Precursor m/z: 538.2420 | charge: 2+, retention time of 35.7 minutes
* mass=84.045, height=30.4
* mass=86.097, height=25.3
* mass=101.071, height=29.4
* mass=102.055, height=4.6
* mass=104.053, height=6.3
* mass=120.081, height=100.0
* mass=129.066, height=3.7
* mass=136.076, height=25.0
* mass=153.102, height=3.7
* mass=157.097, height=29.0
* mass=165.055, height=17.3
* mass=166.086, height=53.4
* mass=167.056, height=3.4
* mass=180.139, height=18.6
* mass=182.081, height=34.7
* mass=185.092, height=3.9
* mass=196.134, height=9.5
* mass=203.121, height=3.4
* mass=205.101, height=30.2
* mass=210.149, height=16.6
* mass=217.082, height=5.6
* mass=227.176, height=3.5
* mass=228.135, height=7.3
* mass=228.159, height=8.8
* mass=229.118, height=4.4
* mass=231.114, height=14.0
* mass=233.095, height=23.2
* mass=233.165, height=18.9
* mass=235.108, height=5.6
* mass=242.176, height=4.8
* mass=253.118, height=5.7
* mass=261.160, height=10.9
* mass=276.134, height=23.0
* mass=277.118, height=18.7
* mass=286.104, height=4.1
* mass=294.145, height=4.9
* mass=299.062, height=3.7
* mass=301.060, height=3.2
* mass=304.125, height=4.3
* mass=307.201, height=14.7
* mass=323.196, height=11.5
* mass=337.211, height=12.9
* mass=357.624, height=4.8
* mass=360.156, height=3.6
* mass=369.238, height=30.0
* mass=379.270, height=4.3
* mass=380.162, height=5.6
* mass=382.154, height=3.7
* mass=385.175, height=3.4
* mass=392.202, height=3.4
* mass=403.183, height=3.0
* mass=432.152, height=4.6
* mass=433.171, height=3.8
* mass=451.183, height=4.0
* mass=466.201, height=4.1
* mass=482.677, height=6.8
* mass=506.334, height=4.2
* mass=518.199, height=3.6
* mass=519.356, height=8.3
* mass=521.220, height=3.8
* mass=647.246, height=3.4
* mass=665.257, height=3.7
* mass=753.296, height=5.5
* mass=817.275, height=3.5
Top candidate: TMFSSEVQF
Confidence: 95%
PTMs: none
Monoisotopic mass: 1074.4692 Da
Precursor error: +0.2 ppm
Share of listed intensity explained: 43%
Bond coverage: 4 of 8
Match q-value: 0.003
Species: Homo sapiens
Measured neutral mass: 1074.469 Da
Fragment ions:
y1 166.086
y2 294.145
b2 233.095
b3 380.162
y2-H2O 276.134
y2-NH3 277.118
b6-H2O 665.257
a2 205.101
internal-SSEV 403.183
internal-FSSE 451.183
imm. E-H2O 84.045
imm. Q 101.071
imm. E 102.055
imm. M 104.053
imm. F 120.081

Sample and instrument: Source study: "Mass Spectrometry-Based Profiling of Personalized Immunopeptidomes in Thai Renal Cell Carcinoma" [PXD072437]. Sampled organism(s): Homo sapiens. The sample: material: kidney tumour tissue; clinical group: renal cell carcinoma; extract: HLA class I immunopeptides (W6/32 immunoprecipitation); fraction: 5. Prep note: protease digestion skipped. The measurements were made on Q Exactive HF.